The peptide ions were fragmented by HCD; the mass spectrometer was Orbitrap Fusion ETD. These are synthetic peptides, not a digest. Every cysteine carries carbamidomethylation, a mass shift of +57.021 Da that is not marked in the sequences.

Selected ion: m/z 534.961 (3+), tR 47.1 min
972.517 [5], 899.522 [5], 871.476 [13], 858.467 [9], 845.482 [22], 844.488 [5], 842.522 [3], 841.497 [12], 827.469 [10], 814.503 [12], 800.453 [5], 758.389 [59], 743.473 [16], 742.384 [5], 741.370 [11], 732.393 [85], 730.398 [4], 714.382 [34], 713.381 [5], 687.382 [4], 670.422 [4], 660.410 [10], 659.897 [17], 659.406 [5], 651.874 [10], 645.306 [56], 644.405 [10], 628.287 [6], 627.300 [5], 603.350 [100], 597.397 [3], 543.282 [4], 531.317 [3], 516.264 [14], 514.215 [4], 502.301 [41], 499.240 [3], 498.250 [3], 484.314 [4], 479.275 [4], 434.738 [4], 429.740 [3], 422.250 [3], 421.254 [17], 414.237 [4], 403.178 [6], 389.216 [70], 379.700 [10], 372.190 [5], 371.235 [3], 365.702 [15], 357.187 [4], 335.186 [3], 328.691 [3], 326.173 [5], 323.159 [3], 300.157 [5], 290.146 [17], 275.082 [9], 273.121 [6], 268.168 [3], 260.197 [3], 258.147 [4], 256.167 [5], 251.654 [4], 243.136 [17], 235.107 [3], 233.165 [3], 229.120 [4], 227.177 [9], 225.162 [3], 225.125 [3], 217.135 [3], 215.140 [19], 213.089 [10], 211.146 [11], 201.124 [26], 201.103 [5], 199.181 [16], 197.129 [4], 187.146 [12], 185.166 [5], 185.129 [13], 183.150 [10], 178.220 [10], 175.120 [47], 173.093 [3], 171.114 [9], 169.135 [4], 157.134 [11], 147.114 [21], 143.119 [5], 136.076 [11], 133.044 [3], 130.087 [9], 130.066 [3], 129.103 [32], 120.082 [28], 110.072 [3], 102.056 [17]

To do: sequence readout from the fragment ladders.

The precursor, m/z 534.961 with charge state 3+, has neutral mass 1601.861 Da.

y ladder, starting at 19.018 for water plus a proton, read from the C-terminus:
y1 175.120: +156.102 = R
y2 290.146: +115.026 = D
y3 389.216: +99.070 = V
y4 502.301: +113.085 = L/I
y5 603.350: +101.049 = T
y6 732.393: +129.043 = E
y7 845.482: +113.089 = L/I
Delta (MH+ - last y): 757.39 = unidentified residues

b series, N-terminal end first, starting from the mass of a proton (1.007):
b2 275.082: +274.075 = possibly C(+57.02) + N
b3 403.178: +128.096 = K
b4 516.264: +113.086 = L/I
b5 645.306: +129.042 = E
b6 758.389: +113.083 = L/I
b7 871.476: +113.087 = L/I

So far the sequence reads <gap 274.075>KLELLETLVDR, with masses in place of the unread parts. Mass does not tell L from I, so L stands for either.

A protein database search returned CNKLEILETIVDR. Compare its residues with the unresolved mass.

C[+57.0215]N weighs 274.074, for the gap of 274.075.
Whole peptide: calculated 1601.845 Da, measured 1601.861.

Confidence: very strong
Ions assigned:
m/z 603.350: y5
m/z 732.393: y6
m/z 389.216: y3
m/z 758.389: b6
m/z 645.306: b5
m/z 175.120: y1
m/z 502.301: y4
m/z 714.382: y6-H2O
m/z 845.482: y7
m/z 215.140: internal TI
m/z 290.146: y2
m/z 102.056: immonium E
m/z 243.136: internal LE
m/z 199.181: internal IL-CO
m/z 516.264: b4
m/z 871.476: b7
m/z 187.146: internal TI-CO
m/z 741.370: b6-NH3
m/z 827.469: y7-H2O
m/z 379.700: b6²⁺
m/z 275.082: b2
m/z 227.177: internal IL
m/z 628.287: b5-NH3
m/z 273.121: y2-NH3
m/z 403.178: b3
m/z 627.300: b5-H2O
m/z 742.384: b6-NH3 isotope
m/z 372.190: y3-NH3
m/z 197.129: internal TI-H2O
m/z 251.654: y4²⁺
m/z 484.314: internal KLEI
m/z 730.398: a6
m/z 414.237: y7-H2O²⁺
m/z 499.240: b4-NH3
m/z 498.250: b4-H2O
m/z 133.044: a1
m/z 323.159: b5²⁺
m/z 371.235: internal KLE
m/z 225.125: internal LE-H2O